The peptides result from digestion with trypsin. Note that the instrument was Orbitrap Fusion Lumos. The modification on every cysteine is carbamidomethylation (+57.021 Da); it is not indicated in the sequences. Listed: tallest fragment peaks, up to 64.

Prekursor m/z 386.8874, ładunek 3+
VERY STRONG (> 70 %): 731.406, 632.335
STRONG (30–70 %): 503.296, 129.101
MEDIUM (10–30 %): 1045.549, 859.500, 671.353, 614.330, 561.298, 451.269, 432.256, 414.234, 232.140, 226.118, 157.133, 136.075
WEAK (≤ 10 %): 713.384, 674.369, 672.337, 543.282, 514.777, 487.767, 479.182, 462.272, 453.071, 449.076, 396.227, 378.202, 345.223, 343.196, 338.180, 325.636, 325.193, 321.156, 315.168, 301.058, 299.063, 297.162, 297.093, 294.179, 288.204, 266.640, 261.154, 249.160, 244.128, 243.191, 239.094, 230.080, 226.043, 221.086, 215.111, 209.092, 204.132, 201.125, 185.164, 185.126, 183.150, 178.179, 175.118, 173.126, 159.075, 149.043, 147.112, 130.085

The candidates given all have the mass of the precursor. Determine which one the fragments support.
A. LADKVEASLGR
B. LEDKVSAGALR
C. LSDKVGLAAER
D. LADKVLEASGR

Candidate A. Series b and y, matched ions: 11 for A, 3 for B, 3 for C and 8 for D.

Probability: 0.99
Annotated peaks: 175.118 -> y1, 232.140 -> y2, 345.223 -> y3, 432.256 -> y4, 503.296 -> y5, 632.335 -> y6, 731.406 -> y7, 859.500 -> y8, 487.767 -> y9++, 1045.549 -> y10, 185.126 -> b2, 215.111 -> y2-NH3, 614.330 -> y6-H2O, 713.384 -> y7-H2O, 514.777 -> y10-NH3++, 157.133 -> a2, 159.075 -> int. AS, 244.128 -> int. DK, 315.168 -> int. ADK, 343.196 -> int. DKV, 414.234 -> int. ADKV